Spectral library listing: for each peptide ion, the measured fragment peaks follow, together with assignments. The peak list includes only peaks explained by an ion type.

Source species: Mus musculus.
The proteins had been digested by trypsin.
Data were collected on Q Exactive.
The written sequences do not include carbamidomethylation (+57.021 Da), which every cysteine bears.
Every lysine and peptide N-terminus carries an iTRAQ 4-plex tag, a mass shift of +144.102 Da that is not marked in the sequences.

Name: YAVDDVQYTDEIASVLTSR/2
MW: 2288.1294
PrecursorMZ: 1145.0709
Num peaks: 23
112.087 6 immonium R-NH3
145.108 23 cleaved tag
175.119 24 y1
217.082 7 internal-TD
262.151 10 y2
280.178 12 a1
308.172 43 b1
351.214 11 a2
379.209 45 b2
450.284 15 a3
476.283 13 y4
478.279 24 b3
593.306 63 b4
708.332 100 b5
733.421 19 y7
807.399 21 b6
846.503 12 y8
935.458 12 b7
975.550 42 y9
1090.574 14 y10
1191.625 15 y11
1354.680 17 y12
1465.723 10 y13-NH3
Chance of being right: 99%

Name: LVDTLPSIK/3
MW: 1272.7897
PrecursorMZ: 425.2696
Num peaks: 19
145.108 28 cleaved tag
157.097 13 internal-PS-CO
167.081 4 internal-PS-H2O
183.112 4 internal-SI-H2O
185.092 13 internal-PS
201.123 4 internal-SI
230.198 8 a1
258.193 30 b1
274.188 5 y1-NH3
291.215 100 y1
294.694 10 y4++
357.261 15 b2
404.298 64 y2
472.288 63 b3
491.331 55 y3
555.326 41 b4-H2O
573.335 19 b4
588.384 28 y4
686.419 4 b5
Chance of being right: 99%

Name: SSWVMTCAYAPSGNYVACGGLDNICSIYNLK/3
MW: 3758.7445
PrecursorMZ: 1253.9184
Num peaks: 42
133.043 6 immonium C(cam)
136.076 21 immonium Y
145.108 9 cleaved tag
185.092 5 internal-PS
224.102 5 internal-PSG-H2O
232.141 5 b1
242.113 6 internal-PSG
275.080 12 internal-CGG
278.113 8 internal-NY
291.215 47 y1
319.173 13 b2
335.134 6 internal-GNY
343.161 6 internal-LDN
356.156 29 internal-PSGN
404.299 33 y2
477.258 37 a3
487.240 9 b3-H2O
501.316 5 y3-NH3
505.252 69 b3
518.341 32 y3
519.219 24 internal-PSGNY
576.326 20 a4
586.308 5 b4-H2O
604.321 100 b4
618.289 8 internal-PSGNYV
664.383 5 y4-NH3
681.405 47 y4
735.361 44 b5
794.490 10 y5
818.399 25 b6-H2O
836.410 19 b6
881.522 16 y6
968.446 6 a7
978.423 9 b7-H2O
996.441 18 b7
1024.530 5 y7-NH3
1041.552 21 y7
1067.476 38 b8
1154.629 5 y8
1202.544 7 a9
1230.539 15 b9
1301.575 8 b10
Chance of being right: 99%

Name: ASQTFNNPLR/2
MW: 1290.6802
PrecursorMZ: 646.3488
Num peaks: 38
120.081 12 immonium F
145.109 73 cleaved tag
158.092 22 y1-NH3
175.119 100 y1
183.149 16 internal-PL-CO
188.150 31 a1
211.144 10 internal-PL
216.146 32 b1
271.177 9 y2-NH3
288.203 14 y2
303.178 16 b2
368.229 44 y3-NH3
385.256 32 y3
403.241 15 a3
413.226 8 b3-H2O
431.236 34 b3
482.272 17 y4-NH3
499.299 12 y4
514.274 19 b4-H2O
532.286 17 b4
596.317 9 y5-NH3
613.342 19 y5
637.343 10 precursor-H2O++
637.836 10 precursor-NH3++
661.342 7 b5-H2O
679.354 7 b5
743.380 6 y6-NH3
760.412 31 y6
793.397 20 b6
844.425 7 y7-NH3
861.459 49 y7
890.414 9 b7-NH3
907.438 22 b7
972.491 18 y8-NH3
989.515 23 y8
1058.535 9 y9-H2O
1059.518 12 y9-NH3
1076.547 86 y9
Chance of being right: 99%

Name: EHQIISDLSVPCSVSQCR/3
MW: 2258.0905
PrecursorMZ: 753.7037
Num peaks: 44
145.109 5 cleaved tag
175.119 10 y1
183.113 4 internal-IS-H2O
201.123 7 internal-IS
203.067 4 internal-SD
230.096 13 internal-PC-CO
246.157 4 a1
258.091 16 internal-PC
266.125 5 internal-HQ
270.138 22 b3++
274.153 4 b1
316.149 4 y5-H2O++
318.123 9 y2-NH3
326.680 27 b4++
327.112 7 internal-PCS-H2O
335.150 5 y2
345.122 11 internal-PCS
383.222 11 b5++
411.211 19 b2
417.733 6 b6-H2O++
426.738 7 b6++
444.191 4 internal-SVPC
475.246 9 b7-H2O++
484.252 31 b7++
497.216 8 y8++
511.273 5 a3
533.213 4 y4-NH3
539.270 66 b3
550.240 16 y4
575.305 6 b9-H2O++
624.358 7 a4
649.310 9 y5
652.354 60 b4
736.341 35 y6
765.438 21 b5
834.460 4 b6-H2O
852.471 4 b6
896.372 30 y7
967.497 21 b7
975.416 4 y8-H2O
976.401 8 y8-NH3
993.424 100 y8
1149.603 9 b9-H2O
1179.524 4 y10
Chance of being right: 99%